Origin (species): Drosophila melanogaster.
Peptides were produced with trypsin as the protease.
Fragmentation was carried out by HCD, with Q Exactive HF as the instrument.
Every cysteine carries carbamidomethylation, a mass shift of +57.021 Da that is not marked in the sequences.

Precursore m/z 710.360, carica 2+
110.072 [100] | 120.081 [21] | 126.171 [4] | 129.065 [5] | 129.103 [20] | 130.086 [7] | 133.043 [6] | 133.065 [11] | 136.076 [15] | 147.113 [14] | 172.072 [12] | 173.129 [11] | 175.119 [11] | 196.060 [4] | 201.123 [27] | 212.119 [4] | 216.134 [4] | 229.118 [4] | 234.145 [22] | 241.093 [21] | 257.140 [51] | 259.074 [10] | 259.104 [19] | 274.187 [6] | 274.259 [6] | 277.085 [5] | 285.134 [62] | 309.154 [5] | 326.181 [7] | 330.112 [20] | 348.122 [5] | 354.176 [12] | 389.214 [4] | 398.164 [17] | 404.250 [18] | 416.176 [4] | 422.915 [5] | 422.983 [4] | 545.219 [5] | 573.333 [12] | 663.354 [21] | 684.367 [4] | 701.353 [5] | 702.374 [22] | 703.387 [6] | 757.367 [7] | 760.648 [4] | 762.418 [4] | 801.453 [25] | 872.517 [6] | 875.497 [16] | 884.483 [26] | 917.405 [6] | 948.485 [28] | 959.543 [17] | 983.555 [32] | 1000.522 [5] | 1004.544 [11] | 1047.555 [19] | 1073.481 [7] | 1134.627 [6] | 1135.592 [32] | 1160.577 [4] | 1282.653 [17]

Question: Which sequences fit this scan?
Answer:
1) HFMELVCVGLSK 0.99

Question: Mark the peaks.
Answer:
m/z 147.113: y1
m/z 234.145: y2
m/z 404.250: y4
m/z 663.354: y6
m/z 762.418: y7
m/z 875.497: y8
m/z 1004.544: y9
m/z 1135.592: y10
m/z 1282.653: y11
m/z 285.134: b2
m/z 416.176: b3
m/z 545.219: b4
m/z 757.367: b6
m/z 917.405: b7
m/z 1073.481: b9
m/z 129.103: y1-H2O
m/z 130.086: y1-NH3
m/z 216.134: y2-H2O
m/z 398.164: b3-H2O
m/z 257.140: a2
m/z 701.353: precursor-H2O++
m/z 173.129: int. LS-CO
m/z 201.123: int. LS
m/z 110.072: immonium H
m/z 120.081: immonium F
m/z 133.043: immonium C(cam)

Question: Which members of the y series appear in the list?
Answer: y1, y2, y4, y6, y7, y8, y9, y10 and y11.